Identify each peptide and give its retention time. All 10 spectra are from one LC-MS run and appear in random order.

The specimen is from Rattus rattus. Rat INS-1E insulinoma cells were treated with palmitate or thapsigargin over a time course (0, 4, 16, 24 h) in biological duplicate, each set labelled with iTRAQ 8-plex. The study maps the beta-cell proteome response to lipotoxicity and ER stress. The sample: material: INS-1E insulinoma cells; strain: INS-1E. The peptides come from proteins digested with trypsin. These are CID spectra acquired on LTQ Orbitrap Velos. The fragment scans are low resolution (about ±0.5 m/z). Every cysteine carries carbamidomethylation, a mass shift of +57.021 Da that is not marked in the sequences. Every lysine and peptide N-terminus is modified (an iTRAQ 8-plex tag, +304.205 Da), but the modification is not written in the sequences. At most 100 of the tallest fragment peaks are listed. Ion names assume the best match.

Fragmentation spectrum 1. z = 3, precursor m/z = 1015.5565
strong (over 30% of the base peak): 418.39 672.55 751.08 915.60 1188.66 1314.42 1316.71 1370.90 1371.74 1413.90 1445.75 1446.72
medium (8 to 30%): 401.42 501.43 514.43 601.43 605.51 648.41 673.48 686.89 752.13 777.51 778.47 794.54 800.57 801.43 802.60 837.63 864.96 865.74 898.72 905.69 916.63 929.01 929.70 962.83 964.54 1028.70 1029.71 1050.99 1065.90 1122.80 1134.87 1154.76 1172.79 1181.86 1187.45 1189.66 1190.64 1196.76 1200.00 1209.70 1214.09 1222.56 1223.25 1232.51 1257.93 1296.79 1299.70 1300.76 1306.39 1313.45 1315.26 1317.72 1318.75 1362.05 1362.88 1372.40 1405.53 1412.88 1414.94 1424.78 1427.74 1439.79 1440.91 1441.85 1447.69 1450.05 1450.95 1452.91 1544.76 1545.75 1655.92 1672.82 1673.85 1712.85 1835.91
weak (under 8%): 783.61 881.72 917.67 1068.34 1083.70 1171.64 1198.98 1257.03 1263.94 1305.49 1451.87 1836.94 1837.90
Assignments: 514.43 is y4 | 601.43 is y5 | 672.55 is y6 | 801.43 is y7 | 915.60 is y8 | 1028.70 is y9 | 1188.66 is y10 | 1316.71 is y11 | 1445.75 is y12 | 1544.76 is y13 | 1672.82 is y14 | 1835.91 is y15 | 1134.87 is y16++ | 1198.98 is y17++ | 1263.94 is y18++ | 1314.42 is y19++ | 418.39 is b1 | 648.41 is b3 | 777.51 is b4 | 1209.70 is b5 | 605.51 is b5++ | 686.89 is b6++ | 751.08 is b7++ | 800.57 is b8++ | 864.96 is b9++ | 929.01 is b10++ | 1065.90 is b12++ | 1122.80 is b13++ | 1187.45 is b14++ | 783.61 is y7-H2O | 1171.64 is y10-NH3 | 1299.70 is y11-NH3 | 1655.92 is y14-NH3 | 401.42 is y3 or y7++ | 673.48 is y6 13C | 778.47 is b4 13C | 802.60 is y7 13C | 916.63 is y8 13C | 1029.71 is y9 13C | 1189.66 is y10 13C | 1300.76 is y11-NH3 13C | 1317.72 is y11 13C | 1446.72 is y12 13C | 1545.75 is y13 13C | 1673.85 is y14 13C | 1836.94 is y15 13C
Proposed sequence: LTEEKYQVEQCINEASIIIR
Probability: 0.99
Eluted at 61.2 min

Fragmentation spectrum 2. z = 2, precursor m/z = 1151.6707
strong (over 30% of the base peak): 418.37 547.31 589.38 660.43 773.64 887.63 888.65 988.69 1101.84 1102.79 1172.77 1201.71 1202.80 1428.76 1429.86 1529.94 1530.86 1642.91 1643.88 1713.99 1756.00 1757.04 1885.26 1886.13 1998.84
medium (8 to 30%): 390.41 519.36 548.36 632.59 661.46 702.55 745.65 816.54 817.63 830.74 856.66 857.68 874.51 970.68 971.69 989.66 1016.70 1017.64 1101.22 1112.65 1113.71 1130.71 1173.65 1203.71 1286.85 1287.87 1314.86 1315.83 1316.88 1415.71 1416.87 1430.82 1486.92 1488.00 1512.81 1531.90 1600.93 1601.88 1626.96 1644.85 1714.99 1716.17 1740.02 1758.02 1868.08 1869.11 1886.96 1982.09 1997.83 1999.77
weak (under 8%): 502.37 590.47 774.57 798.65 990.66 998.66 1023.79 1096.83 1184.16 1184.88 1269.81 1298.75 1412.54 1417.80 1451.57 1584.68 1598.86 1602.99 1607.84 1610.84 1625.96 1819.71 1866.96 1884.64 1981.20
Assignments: 502.37 is y4 | 589.38 is y5 | 702.55 is y6 | 816.54 is y7 | 887.63 is y8 | 1016.70 is y9 | 1130.71 is y10 | 1201.71 is y11 | 1314.86 is y12 | 1428.76 is y13 | 1529.94 is y14 | 1642.91 is y15 | 1756.00 is y16 | 1885.26 is y17 | 418.37 is b1 | 547.31 is b2 | 660.43 is b3 | 773.64 is b4 | 874.51 is b5 | 988.69 is b6 | 1101.84 is b7 | 1172.77 is b8 | 1286.85 is b9 | 1415.71 is b10 | 1486.92 is b11 | 1600.93 is b12 | 1713.99 is b13 | 798.65 is y7-H2O | 998.66 is y9-H2O | 1112.65 is y10-H2O | 1113.71 is y10-NH3 | 1512.81 is y14-NH3 | 1625.96 is y15-NH3 | 1866.96 is y17-H2O | 1868.08 is y17-NH3 | 856.66 is b5-H2O | 970.68 is b6-H2O | 971.69 is b6-NH3 | 1269.81 is b9-NH3 | 390.41 is a1 | 519.36 is a2 | 632.59 is a3 | 745.65 is a4 | 548.36 is b2 13C | 590.47 is y5 13C | 661.46 is b3 13C | 774.57 is b4 13C | 817.63 is y7 13C | 857.68 is b5-H2O 13C | 989.66 is b6 13C | 1017.64 is y9 13C | 1102.79 is b7 13C | 1173.65 is b8 13C | 1202.80 is y11 13C | 1287.87 is b9 13C | 1315.83 is y12 13C | 1416.87 is b10 13C | 1429.86 is y13 13C | 1488.00 is b11 13C | 1530.86 is y14 13C | 1601.88 is b12 13C | 1643.88 is y15 13C | 1714.99 is b13 13C | 1757.04 is y16 13C | 1869.11 is y17-NH3 13C | 1886.13 is y17 13C
Proposed sequence: LEILTNLANEANISTLLR
Probability: 0.99
Eluted at 74.3 min

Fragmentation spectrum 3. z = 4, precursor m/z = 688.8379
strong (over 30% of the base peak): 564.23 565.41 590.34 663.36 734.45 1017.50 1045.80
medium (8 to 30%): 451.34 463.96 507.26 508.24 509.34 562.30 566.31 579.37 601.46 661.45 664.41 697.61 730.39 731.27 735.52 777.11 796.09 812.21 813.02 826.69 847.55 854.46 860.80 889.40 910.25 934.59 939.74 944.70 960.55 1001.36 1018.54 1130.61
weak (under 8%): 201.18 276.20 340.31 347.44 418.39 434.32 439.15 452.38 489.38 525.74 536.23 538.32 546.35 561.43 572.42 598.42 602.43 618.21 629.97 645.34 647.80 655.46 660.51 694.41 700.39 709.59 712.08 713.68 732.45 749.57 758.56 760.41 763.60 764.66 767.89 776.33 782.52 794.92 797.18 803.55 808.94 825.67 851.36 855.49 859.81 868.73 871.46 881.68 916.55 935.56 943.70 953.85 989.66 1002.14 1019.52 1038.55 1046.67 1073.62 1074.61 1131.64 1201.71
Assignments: 276.20 is y2 | 507.26 is y4 | 564.23 is y5 | 663.36 is y6 | 734.45 is y7 | 847.55 is y8 | 934.59 is y9 | 590.34 is y11++ | 647.80 is y12++ | 812.21 is y15++ | 694.41 is b3 | 854.46 is b4 | 1017.50 is b5 | 1130.61 is b6 | 1201.71 is b7 | 601.46 is b7++ | 860.80 is b11++ | 910.25 is b12++ | 1045.80 is b15++ | 645.34 is y6-H2O | 944.70 is b13-H2O++ | 664.41 is y6 13C | 735.52 is y7 13C | 855.49 is b4 13C | 935.56 is y9 13C | 1018.54 is b5 13C | 1131.64 is b6 13C
Proposed sequence: FIECYIAEQNM(ox)VSIAVGCATR
Probability: 0.99
Eluted at 61.4 min

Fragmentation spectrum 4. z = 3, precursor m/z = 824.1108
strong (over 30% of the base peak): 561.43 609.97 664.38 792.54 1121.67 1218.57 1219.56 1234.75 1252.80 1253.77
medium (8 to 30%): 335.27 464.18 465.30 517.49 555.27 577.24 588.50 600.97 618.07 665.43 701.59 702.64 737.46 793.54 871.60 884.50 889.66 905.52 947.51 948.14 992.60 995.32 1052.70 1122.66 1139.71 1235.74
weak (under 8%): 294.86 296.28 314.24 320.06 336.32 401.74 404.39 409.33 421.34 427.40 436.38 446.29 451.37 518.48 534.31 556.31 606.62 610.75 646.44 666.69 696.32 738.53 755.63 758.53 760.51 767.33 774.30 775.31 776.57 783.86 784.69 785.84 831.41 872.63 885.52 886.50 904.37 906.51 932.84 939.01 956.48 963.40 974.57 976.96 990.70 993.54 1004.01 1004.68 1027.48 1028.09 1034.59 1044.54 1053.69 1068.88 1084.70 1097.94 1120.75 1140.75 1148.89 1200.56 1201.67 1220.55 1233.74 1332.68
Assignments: 335.27 is y2 | 464.18 is y3 | 577.24 is y4 | 664.38 is y5 | 792.54 is y6 | 905.52 is y7 | 992.60 is y8 | 1121.67 is y9 | 561.43 is y9++ | 1218.57 is y10 | 609.97 is y10++ | 404.39 is b1 | 517.49 is b2 | 588.50 is b3 | 701.59 is b4 | 889.66 is b6 | 1052.70 is b7 | 1139.71 is b8 | 1252.80 is b9 | 947.51 is b15++ | 446.29 is y3-H2O | 974.57 is y8-H2O | 600.97 is y10-H2O++ | 871.60 is b6-H2O | 618.07 is b9-H2O++ | 995.32 is b16-H2O++ | 465.30 is y3 13C | 518.48 is b2 13C | 665.43 is y5 13C | 702.64 is b4 13C | 793.54 is y6 13C | 872.63 is b6-H2O 13C | 906.51 is y7 13C | 993.54 is y8 13C | 1053.69 is b7 13C | 1122.66 is y9 13C | 1140.75 is b8 13C | 1219.56 is y10 13C | 1253.77 is b9 13C
Proposed sequence: VLAITSYSIPESIQSLECR
Probability: 0.99
Eluted at 63.8 min

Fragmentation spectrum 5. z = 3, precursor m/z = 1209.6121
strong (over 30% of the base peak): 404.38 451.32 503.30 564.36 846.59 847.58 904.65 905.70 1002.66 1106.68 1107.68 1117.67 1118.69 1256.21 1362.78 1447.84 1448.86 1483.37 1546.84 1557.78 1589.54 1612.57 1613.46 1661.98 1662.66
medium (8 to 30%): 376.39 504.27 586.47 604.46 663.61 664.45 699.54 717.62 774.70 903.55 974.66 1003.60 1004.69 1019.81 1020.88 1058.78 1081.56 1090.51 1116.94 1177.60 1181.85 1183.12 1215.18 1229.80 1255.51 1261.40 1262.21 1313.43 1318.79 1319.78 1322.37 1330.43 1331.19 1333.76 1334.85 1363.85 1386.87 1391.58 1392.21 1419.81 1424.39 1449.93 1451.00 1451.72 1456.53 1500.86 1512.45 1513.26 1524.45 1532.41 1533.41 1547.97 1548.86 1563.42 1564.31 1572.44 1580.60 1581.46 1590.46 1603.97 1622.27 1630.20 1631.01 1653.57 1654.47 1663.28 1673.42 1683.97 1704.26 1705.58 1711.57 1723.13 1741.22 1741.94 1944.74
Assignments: 451.32 is y1 | 564.36 is y2 | 663.61 is y3 | 904.65 is y5 | 1106.68 is y7 | 1333.76 is y9 | 1447.84 is y10 | 1546.84 is y11 | 1683.97 is y12 | 1255.51 is y19++ | 1313.43 is y20++ | 1362.78 is y21++ | 1512.45 is y24++ | 1612.57 is y26++ | 404.38 is b1 | 503.30 is b2 | 604.46 is b3 | 717.62 is b4 | 846.59 is b5 | 903.55 is b6 | 1002.66 is b7 | 1117.67 is b8 | 1318.79 is b10 | 1090.51 is b17++ | 1261.40 is b20++ | 1532.41 is b25++ | 586.47 is b3-H2O | 699.54 is b4-H2O | 376.39 is a1 | 974.66 is a7 | 1081.56 is y16++ or b17-H2O++ | 504.27 is b2 13C | 905.70 is y5 13C | 1003.60 is b7 13C | 1107.68 is y7 13C | 1118.69 is b8 13C | 1319.78 is b10 13C | 1334.85 is y9 13C | 1448.86 is y10 13C | 1547.97 is y11 13C
Proposed sequence: VVTIEGVDSNM(ox)CCGTHVNNLSDLQVIK
Probability: 0.99
Eluted at 51.0 min

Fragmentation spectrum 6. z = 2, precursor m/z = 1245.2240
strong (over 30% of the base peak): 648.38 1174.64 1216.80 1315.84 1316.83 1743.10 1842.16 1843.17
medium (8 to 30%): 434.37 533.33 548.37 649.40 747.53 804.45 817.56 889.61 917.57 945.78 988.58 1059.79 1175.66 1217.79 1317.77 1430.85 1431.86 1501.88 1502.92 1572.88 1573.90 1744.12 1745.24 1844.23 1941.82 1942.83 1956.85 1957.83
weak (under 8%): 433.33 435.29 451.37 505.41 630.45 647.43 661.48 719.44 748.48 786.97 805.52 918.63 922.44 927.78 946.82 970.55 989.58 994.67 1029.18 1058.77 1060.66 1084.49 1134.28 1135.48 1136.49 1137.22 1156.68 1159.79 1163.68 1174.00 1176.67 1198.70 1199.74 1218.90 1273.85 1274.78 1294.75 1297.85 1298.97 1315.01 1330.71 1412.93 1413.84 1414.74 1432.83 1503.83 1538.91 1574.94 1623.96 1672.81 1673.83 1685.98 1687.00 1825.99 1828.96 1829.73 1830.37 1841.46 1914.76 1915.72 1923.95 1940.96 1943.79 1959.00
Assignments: 451.37 is y1 | 548.37 is y2 | 661.48 is y3 | 817.56 is y4 | 945.78 is y5 | 1058.77 is y6 | 1159.79 is y7 | 1216.80 is y8 | 1315.84 is y9 | 1430.85 is y10 | 1501.88 is y11 | 1572.88 is y12 | 786.97 is y12++ | 1685.98 is y13 | 1743.10 is y14 | 1842.16 is y15 | 434.37 is b1 | 533.33 is b2 | 648.38 is b3 | 747.53 is b4 | 804.45 is b5 | 917.57 is b6 | 988.58 is b7 | 1059.79 is b8 | 1174.64 is b9 | 1273.85 is b10 | 1330.71 is b11 | 1672.81 is b14 | 1828.96 is b15 | 433.33 is y1-H2O | 1198.70 is y8-H2O | 1199.74 is y8-NH3 | 1297.85 is y9-H2O | 1412.93 is y10-H2O | 630.45 is b3-H2O | 970.55 is b7-H2O | 1156.68 is b9-H2O | 505.41 is a2 | 719.44 is a4 | 889.61 is a6 | 435.29 is b1 13C | 649.40 is b3 13C | 748.48 is b4 13C | 805.52 is b5 13C | 918.63 is b6 13C | 946.82 is y5 13C | 989.58 is b7 13C | 1060.66 is b8 13C | 1175.66 is b9 13C | 1217.79 is y8 13C | 1274.78 is b10 13C | 1316.83 is y9 13C | 1502.92 is y11 13C | 1573.90 is y12 13C | 1673.83 is b14 13C | 1687.00 is y13 13C | 1744.12 is y14 13C | 1843.17 is y15 13C
Proposed sequence: EVDVGLAADVGTLQRLPK
Probability: 0.99
Eluted at 51.9 min

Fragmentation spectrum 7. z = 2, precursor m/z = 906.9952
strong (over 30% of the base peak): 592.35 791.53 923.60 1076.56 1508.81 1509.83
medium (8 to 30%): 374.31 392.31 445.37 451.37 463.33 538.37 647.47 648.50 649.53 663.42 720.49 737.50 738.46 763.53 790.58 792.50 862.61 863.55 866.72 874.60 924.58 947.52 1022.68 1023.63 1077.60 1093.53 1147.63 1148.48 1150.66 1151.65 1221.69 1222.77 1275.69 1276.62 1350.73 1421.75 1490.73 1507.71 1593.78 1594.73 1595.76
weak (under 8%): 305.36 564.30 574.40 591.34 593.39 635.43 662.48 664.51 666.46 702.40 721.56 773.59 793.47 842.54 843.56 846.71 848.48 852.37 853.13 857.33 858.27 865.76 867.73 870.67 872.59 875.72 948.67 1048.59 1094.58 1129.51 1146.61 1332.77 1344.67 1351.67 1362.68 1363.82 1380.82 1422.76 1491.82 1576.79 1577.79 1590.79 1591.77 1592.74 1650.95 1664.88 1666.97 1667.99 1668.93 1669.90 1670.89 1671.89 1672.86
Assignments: 451.37 is y1 | 538.37 is y2 | 666.46 is y3 | 737.50 is y4 | 866.72 is y5 | 923.60 is y6 | 1022.68 is y7 | 1093.53 is y8 | 1150.66 is y9 | 1221.69 is y10 | 1350.73 is y11 | 1421.75 is y12 | 392.31 is b1 | 463.33 is b2 | 592.35 is b3 | 663.42 is b4 | 791.53 is b6 | 947.52 is b8 | 1076.56 is b9 | 1147.63 is b10 | 1275.69 is b11 | 1362.68 is b12 | 648.50 is y3-H2O | 848.48 is y5-H2O | 1332.77 is y11-H2O | 445.37 is b2-H2O | 574.40 is b3-H2O | 702.40 is b5-H2O | 773.59 is b6-H2O | 872.59 is b7-H2O | 1344.67 is b12-H2O | 564.30 is a3 | 635.43 is a4 | 1048.59 is a9 | 720.49 is b5 or y4-NH3 | 593.39 is b3 13C | 664.51 is b4 13C | 738.46 is y4 13C | 792.50 is b6 13C | 867.73 is y5 13C | 924.58 is y6 13C | 948.67 is b8 13C | 1023.63 is y7 13C | 1077.60 is b9 13C | 1094.58 is y8 13C | 1148.48 is b10 13C | 1151.65 is y9 13C | 1222.77 is y10 13C | 1276.62 is b11 13C | 1351.67 is y11 13C | 1363.82 is b12 13C | 1422.76 is y12 13C
Proposed sequence: SAEAGAVGEAQSK
Probability: 0.99
Eluted at 22.0 min

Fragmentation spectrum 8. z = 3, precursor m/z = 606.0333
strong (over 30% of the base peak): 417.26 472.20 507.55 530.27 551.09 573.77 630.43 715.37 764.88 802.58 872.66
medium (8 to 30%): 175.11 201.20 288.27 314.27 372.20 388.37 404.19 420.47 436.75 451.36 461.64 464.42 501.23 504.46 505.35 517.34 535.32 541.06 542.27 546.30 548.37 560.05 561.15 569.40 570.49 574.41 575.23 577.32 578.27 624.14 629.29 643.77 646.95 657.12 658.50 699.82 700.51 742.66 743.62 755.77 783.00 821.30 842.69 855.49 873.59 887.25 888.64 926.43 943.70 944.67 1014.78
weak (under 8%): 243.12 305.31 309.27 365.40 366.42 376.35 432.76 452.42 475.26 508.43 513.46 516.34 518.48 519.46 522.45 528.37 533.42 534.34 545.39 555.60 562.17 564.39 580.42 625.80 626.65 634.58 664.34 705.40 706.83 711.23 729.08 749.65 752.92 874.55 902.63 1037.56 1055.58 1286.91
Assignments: 175.11 is y1 | 288.27 is y2 | 417.26 is y3 | 530.27 is y4 | 658.50 is y5 | 715.37 is y6 | 802.58 is y7 | 944.67 is y9 | 404.19 is b1 | 517.34 is b2 | 630.43 is b3 | 743.62 is b4 | 872.66 is b5 | 943.70 is b6 | 1014.78 is b7 | 551.09 is b8++ | 1286.91 is b10 | 700.51 is b11++ | 764.88 is b12++ | 513.46 is y4-NH3 | 1055.58 is y10-H2O | 376.35 is a1
Proposed sequence: VLILEAASGQIELR
Probability: 0.99
Eluted at 62.1 min

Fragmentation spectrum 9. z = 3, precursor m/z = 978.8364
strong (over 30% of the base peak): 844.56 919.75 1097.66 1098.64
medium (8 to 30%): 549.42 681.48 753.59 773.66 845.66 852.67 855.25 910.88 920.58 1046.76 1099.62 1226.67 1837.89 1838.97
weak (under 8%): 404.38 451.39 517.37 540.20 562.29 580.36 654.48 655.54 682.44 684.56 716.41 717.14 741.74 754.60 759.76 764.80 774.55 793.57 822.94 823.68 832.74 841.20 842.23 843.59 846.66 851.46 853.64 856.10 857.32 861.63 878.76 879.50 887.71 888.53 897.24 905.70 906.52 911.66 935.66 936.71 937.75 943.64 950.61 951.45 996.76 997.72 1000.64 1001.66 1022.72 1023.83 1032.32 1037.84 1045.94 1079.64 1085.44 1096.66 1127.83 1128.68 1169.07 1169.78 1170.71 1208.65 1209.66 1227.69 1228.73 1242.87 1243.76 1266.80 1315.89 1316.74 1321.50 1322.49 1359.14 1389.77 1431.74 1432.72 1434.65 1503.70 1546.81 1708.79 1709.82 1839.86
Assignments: 451.39 is y1 | 580.36 is y2 | 681.48 is y3 | 844.56 is y4 | 943.64 is y5 | 1000.64 is y6 | 1097.66 is y7 | 549.42 is y7++ | 1226.67 is y8 | 1389.77 is y9 | 404.38 is b1 | 517.37 is b2 | 654.48 is b3 | 753.59 is b4 | 852.67 is b5 | 1169.78 is b8 | 1431.74 is b10 | 716.41 is b10++ | 773.66 is b11++ | 1708.79 is b12 | 855.25 is b12++ | 1837.89 is b13 | 919.75 is b13++ | 996.76 is b15++ | 1127.83 is b17++ | 1242.87 is b19++ | 1079.64 is y7-H2O | 1208.65 is y8-H2O | 935.66 is b6-H2O | 1022.72 is b7-H2O | 910.88 is b13-H2O++ or b13-NH3++ | 655.54 is b3 13C | 682.44 is y3 13C | 754.60 is b4 13C | 845.66 is y4 13C | 853.64 is b5 13C | 936.71 is b6-H2O 13C | 1001.66 is y6 13C | 1023.83 is b7-H2O 13C | 1098.64 is y7 13C | 1170.71 is b8 13C | 1227.69 is y8 13C | 1432.72 is b10 13C | 1709.82 is b12 13C | 1838.97 is b13 13C
Proposed sequence: VIHVVTSEM(ox)DNYEPGVYTEK
Probability: 0.99
Eluted at 46.8 min

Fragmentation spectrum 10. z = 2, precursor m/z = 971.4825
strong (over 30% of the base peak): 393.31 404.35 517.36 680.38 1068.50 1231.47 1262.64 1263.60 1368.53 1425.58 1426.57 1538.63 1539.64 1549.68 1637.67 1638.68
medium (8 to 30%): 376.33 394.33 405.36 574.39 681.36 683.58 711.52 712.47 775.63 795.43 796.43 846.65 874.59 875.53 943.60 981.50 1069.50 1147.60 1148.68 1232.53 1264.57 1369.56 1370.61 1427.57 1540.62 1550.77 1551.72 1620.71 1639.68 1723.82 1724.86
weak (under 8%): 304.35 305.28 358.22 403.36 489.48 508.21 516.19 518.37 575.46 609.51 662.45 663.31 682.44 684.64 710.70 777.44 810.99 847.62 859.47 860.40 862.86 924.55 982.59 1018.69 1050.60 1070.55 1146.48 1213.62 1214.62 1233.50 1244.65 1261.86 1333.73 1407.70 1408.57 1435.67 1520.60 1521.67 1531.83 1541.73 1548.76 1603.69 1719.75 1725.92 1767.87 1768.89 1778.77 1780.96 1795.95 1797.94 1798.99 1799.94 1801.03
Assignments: 393.31 is y3 | 508.21 is y4 | 609.51 is y5 | 680.38 is y6 | 795.43 is y7 | 924.55 is y8 | 981.50 is y9 | 1068.50 is y10 | 1231.47 is y11 | 1368.53 is y12 | 1425.58 is y13 | 1538.63 is y14 | 404.35 is b1 | 517.36 is b2 | 574.39 is b3 | 711.52 is b4 | 874.59 is b5 | 1018.69 is b7 | 1147.60 is b8 | 1262.64 is b9 | 1333.73 is b10 | 1549.68 is b12 | 775.63 is b12++ | 1620.71 is b13 | 1767.87 is b14 | 305.28 is y2-NH3 | 662.45 is y6-H2O | 777.44 is y7-H2O | 1050.60 is y10-H2O | 1213.62 is y11-H2O | 1407.70 is y13-H2O | 1520.60 is y14-H2O | 943.60 is b6-H2O | 1244.65 is b9-H2O | 1531.83 is b12-H2O | 376.33 is a1 | 489.48 is a2 | 683.58 is a4 | 846.65 is a5 | 394.33 is y3 13C | 405.36 is b1 13C | 518.37 is b2 13C | 575.46 is b3 13C | 681.36 is y6 13C | 712.47 is b4 13C | 796.43 is y7 13C | 875.53 is b5 13C | 982.59 is y9 13C | 1069.50 is y10 13C | 1148.68 is b8 13C | 1232.53 is y11 13C | 1263.60 is b9 13C | 1369.56 is y12 13C | 1426.57 is y13 13C | 1539.64 is y14 13C | 1550.77 is b12 13C | 1768.89 is b14 13C
Proposed sequence: VIGHYSGEDATDAFR
Probability: 0.99
Eluted at 42.4 min